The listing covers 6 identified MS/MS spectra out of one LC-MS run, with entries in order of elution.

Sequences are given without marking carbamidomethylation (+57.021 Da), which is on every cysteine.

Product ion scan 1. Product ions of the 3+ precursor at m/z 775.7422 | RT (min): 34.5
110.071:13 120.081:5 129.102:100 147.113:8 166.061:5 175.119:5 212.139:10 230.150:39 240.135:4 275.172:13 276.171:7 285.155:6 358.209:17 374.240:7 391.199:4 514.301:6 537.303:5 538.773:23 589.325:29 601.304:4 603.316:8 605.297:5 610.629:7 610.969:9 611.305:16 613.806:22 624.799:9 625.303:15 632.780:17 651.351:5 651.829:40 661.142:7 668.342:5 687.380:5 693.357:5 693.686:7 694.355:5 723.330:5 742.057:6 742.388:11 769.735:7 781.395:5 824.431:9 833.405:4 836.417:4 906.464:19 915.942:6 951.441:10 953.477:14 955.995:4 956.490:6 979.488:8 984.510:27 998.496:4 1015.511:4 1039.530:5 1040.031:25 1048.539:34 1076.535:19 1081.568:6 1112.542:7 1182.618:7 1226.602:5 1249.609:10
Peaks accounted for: 147.11 y1 +K; 275.17 y3 +GA; 374.24 y4 +V; 537.30 y5 +Y; 668.34 y6 +M; 824.43 y8 +GV; 953.48 y9 +E; 1081.57 y10 +K; 1182.62 y11 +T; 906.46 y17^2; 956.00 y18^2 +V; 984.51 y19^2 +G; 1048.54 y20^2 +Q; 742.06 y21^3 +K; 230.15 b2 +TK; 358.21 b3 +Q; 514.30 b5 +GV; 1015.51 b10; 129.10 y1-H2O; 1039.53 y20-H2O^2; 1040.03 y20-NH3^2; 212.14 b2-H2O; 742.39 b14-H2O^2; 769.74 precursor-H2O^3; 285.16 int. QGV; 391.20 int. YVGA; 956.49 y18^2+i
Best hit: TKQGVTEAAEKTKEGVMYVGAK 0.99
Modified residues: none
Monoisotopic mass: 2324.2046 Da
Error: +0.1 ppm
Explained intensity: 53%
Bond coverage: 15 of 21
Source protein: Gamma-synuclein (SNCG, O76070)
Location: 22-43
Protein's organism: Homo sapiens

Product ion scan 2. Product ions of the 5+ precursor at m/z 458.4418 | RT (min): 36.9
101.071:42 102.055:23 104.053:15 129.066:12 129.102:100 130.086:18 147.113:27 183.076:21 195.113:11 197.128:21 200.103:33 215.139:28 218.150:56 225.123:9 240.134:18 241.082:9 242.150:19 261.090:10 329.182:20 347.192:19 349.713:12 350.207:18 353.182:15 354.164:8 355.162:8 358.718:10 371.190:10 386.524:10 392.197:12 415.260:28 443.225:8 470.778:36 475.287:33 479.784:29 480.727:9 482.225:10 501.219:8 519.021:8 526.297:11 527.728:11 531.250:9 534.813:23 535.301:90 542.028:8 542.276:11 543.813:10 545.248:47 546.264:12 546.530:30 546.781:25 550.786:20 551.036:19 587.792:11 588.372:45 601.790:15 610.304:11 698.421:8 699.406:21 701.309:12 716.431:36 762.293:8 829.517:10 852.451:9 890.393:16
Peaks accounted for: 147.11 y1 +K; 218.15 y2 +A; 347.19 y3 +E; 475.29 y4 +K; 588.37 y5 +L; 716.43 y6 +Q; 358.72 y6^2; 829.52 y7 +I; 415.26 y7^2; 479.78 y8^2 +E; 543.81 y9^2 +Q; 200.10 b2 +AQ; 443.23 b4 +KD; 701.31 b6 +EE; 480.73 b8^2 +KM; 545.25 b9^2 +E; 601.79 b10^2 +I; 129.10 y1-H2O; 130.09 y1-NH3; 329.18 y3-H2O; 698.42 y6-H2O; 699.41 y6-NH3; 349.71 y6-H2O^2; 350.21 y6-NH3^2; 470.78 y8-H2O^2; 535.30 y9-NH3^2; 183.08 b2-NH3; 242.15 int. IQ; 261.09 int. ME; 353.18 int. EIQ-H2O; 371.19 int. EIQ; 101.07 Q immonium; 102.06 E immonium; 104.05 M immonium
Best hit: AQKDEEKMEIQEIQLKEAK 0.99
Modified residues: none
Monoisotopic mass: 2287.1730 Da
Error: -0.2 ppm
Explained intensity: 69%
Bond coverage: 14 of 18
Source protein: Tropomyosin alpha-1 chain (TPM1, P09493)
Location: 134-152
Protein's organism: Homo sapiens

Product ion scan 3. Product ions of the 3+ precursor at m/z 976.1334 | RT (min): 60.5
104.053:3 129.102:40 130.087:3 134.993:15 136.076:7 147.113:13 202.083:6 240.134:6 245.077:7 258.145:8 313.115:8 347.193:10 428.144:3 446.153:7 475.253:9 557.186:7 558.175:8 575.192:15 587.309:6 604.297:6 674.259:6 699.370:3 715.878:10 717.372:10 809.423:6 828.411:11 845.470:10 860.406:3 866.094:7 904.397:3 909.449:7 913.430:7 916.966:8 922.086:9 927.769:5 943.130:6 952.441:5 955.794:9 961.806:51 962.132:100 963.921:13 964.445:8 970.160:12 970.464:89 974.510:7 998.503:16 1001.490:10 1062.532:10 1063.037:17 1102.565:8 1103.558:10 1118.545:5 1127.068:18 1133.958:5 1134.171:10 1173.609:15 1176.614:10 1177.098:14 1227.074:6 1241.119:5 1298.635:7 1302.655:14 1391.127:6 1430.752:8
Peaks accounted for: 147.11 y1 +K; 347.19 y3 +AE; 475.25 y4 +Q; 604.30 y5 +E; 717.37 y6 +L; 845.47 y7 +K; 974.51 y8 +E; 1102.57 y9 +Q; 1173.61 y10 +A; 587.31 y10^2; 1302.66 y11 +E; 1430.75 y12 +K; 715.88 y12^2; 916.97 y16^2; 998.50 y17^2 +Y; 1062.53 y18^2 +K; 1127.07 y19^2 +E; 1176.61 y20^2 +V; 1241.12 y21^2 +E; 1298.64 y22^2 +D; 866.09 y22^3; 202.08 b2 +[Carbamyl]-GT; 446.15 b4 +ED; 575.19 b5 +E; 674.26 b6 +V; 129.10 y1-H2O; 130.09 y1-NH3; 258.15 y2-H2O; 699.37 y6-H2O; 1118.55 y19-NH3^2; 313.12 b3-H2O; 428.14 b4-H2O; 557.19 b5-H2O; 904.40 b16-NH3^2; 970.46 precursor-NH3^3; 245.08 int. ED; 136.08 Y immonium; 1063.04 y18^2+i
Best hit: [Carbamyl]-GTEDEVEKYSESVKEAQEKLEQAEK 0.99
Modified residues: carbamylation on the N-terminus
Monoisotopic mass: 2925.3727 Da
Error: +1.9 ppm
Explained intensity: 56%
Bond coverage: 19 of 24
Source protein: Tropomyosin beta chain (TPM2, P07951)
Location: 52-76
Protein's organism: Homo sapiens

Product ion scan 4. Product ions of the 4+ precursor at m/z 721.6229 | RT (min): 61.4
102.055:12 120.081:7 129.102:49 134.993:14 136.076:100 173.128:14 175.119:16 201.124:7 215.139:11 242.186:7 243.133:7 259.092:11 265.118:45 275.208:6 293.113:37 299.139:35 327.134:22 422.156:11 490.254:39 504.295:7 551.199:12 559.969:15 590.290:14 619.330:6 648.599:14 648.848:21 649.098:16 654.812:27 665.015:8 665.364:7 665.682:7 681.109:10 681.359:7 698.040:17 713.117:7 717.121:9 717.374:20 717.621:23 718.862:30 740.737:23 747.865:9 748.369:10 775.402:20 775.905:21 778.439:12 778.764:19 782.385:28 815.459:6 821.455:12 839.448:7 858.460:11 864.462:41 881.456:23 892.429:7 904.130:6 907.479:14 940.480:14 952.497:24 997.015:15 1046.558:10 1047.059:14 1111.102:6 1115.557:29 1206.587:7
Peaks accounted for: 175.12 y1 +R; 490.25 y8^2; 590.29 y10^2 +AE; 654.81 y11^2 +E; 718.86 y12^2 +K; 775.40 y13^2 +L; 839.45 y14^2 +K; 559.97 y14^3; 940.48 y16^2 +SD; 997.02 y17^2 +L; 665.02 y17^3; 1046.56 y18^2 +V; 698.04 y18^3; 740.74 y19^3 +K; 778.44 y20^3 +I; 821.46 y21^3 +E; 864.46 y22^3 +E; 648.60 y22^4; 907.48 y23^3 +E; 293.11 b2 +YE; 422.16 b3 +E; 551.20 b4 +E; 1206.59 b10; 265.12 a2; 717.12 precursor-H2O^4; 717.37 precursor-NH3^4; 173.13 int. LS-CO; 201.12 int. LS; 215.14 int. EI-CO; 242.19 int. IK; 243.13 int. EI; 259.09 int. EE; 102.06 E immonium; 120.08 F immonium; 136.08 Y immonium; 648.85 y22^4+i; 649.10 y22^4+2i; 717.62 precursor-NH3^4+i; 775.91 y13^2+i; 1047.06 y18^2+i
Best hit: YEEEIKVLSDKLKEAETRAEFAER 0.99
Modified residues: none
Monoisotopic mass: 2882.4662 Da
Error: -1.3 ppm
Explained intensity: 68%
Bond coverage: 15 of 23
Source protein: Tropomyosin alpha-1 chain (TPM1, P09493)
Location: 221-244
Protein's organism: Homo sapiens

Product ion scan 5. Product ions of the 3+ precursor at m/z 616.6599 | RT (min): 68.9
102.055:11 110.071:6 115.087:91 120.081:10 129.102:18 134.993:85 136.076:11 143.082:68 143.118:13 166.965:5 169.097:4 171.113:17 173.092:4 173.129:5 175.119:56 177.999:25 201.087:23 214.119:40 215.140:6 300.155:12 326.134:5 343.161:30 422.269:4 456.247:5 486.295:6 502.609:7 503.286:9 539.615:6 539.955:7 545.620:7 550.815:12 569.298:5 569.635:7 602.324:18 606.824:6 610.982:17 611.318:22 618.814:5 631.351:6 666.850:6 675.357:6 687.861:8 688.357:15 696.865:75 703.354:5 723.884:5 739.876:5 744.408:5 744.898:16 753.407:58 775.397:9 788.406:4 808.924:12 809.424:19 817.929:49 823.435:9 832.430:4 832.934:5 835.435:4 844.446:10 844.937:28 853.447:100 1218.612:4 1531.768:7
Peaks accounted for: 175.12 y1 +R; 486.30 y7^2; 550.82 y8^2 +E; 696.87 y10^2 +YE; 753.41 y11^2 +L; 502.61 y11^3; 817.93 y12^2 +E; 545.62 y12^3; 853.45 y13^2 +A; 569.30 y13^3; 143.08 b1 +[Carbamyl]-V; 214.12 b2 +A; 343.16 b3 +E; 456.25 b4 +L; 606.82 y9-NH3^2; 687.86 y10-H2O^2; 688.36 y10-NH3^2; 744.41 y11-H2O^2; 744.90 y11-NH3^2; 808.92 y12-H2O^2; 844.45 y13-H2O^2; 844.94 y13-NH3^2; 115.09 a1; 610.98 precursor-NH3^3; 173.09 int. AE-CO; 201.09 int. AE; 102.06 E immonium; 136.08 Y immonium; 569.64 y13^3+i; 611.32 precursor-NH3^3+i; 809.42 y12-H2O^2+i
Best hit: [Carbamyl]-VAELYEEELRELRR 0.99
Modified residues: carbamylation on the N-terminus
Monoisotopic mass: 1846.9537 Da
Error: +2.2 ppm
Explained intensity: 71%
Bond coverage: 7 of 13
Source protein: Desmin (DES, P17661)
Location: 151-164
Protein's organism: Homo sapiens

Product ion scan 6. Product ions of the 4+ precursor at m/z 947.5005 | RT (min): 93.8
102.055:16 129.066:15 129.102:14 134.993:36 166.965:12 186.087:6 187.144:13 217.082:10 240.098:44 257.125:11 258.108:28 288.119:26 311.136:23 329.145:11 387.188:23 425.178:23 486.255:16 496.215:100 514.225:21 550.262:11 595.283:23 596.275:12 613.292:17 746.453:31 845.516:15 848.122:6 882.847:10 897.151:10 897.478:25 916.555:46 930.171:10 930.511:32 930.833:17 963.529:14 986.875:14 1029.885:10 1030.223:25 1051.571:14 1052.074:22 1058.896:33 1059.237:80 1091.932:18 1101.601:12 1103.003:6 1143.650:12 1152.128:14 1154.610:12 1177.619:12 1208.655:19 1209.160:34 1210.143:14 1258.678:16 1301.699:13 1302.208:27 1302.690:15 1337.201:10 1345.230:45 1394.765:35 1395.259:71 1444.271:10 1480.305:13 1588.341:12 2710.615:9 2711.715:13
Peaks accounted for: 746.45 y7; 845.52 y8 +V; 916.56 y9 +A; 1051.57 y20^2; 1208.66 y23^2 +NTV; 1301.70 y25^2 +SV; 1345.23 y26^2 +S; 897.15 y26^3; 1394.77 y27^2 +V; 930.17 y27^3; 1444.27 y28^2 +V; 986.88 y29^3 +A; 1029.89 y30^3 +E; 1058.90 y31^3 +S; 1091.93 y32^3 +V; 258.11 b2 +EQ; 329.15 b3 +A; 514.23 b5 +NA; 613.29 b6 +V; 129.10 y1-H2O; 240.10 b2-H2O; 311.14 b3-H2O; 425.18 b4-H2O; 496.22 b5-H2O; 595.28 b6-H2O; 596.28 b6-NH3; 102.06 a1; 186.09 int. AN; 217.08 int. SE; 257.13 int. ANA; 288.12 int. SEA; 387.19 int. AVSE; 897.48 y26^3+i; 930.51 y27^3+i; 1030.22 y30^3+i; 1052.07 y20^2+i; 1059.24 y31^3+i; 1209.16 y23^2+i; 1302.21 y25^2+i; 1395.26 y27^2+i
Best hit: EQANAVSEAVVSSVNTVATKTVEEAENIAVTSGVVRK 0.90
Modified residues: none
Monoisotopic mass: 3785.9647 Da
Error: +2.2 ppm
Explained intensity: 77%
Bond coverage: 15 of 36
Source protein: Gamma-synuclein (SNCG, O76070)
Location: 61-97
Protein's organism: Homo sapiens

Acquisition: Species of origin: Homo sapiens. Deep proteome mapping of normal healthy human ureter tissue. Whole-tissue protein extract was prefractionated by OFFGel isoelectric focusing into 12 fractions, each digested and analysed separately, and the resulting proteome was compared qualitatively with urine, urinary exosome, kidney, bladder and prostate databases. Recorded for this sample: run type: fraction series; material: ureter tissue; clinical group: healthy; extract: whole tissue protein extract, OFFGel isoelectric focusing prefractionation, tryptic digest; method: Q Exactive, 120 min reversed-phase gradient, DDA; fraction: OFFGel fraction 2. Proteolytic enzyme: trypsin. Fragmentation was done with HCD.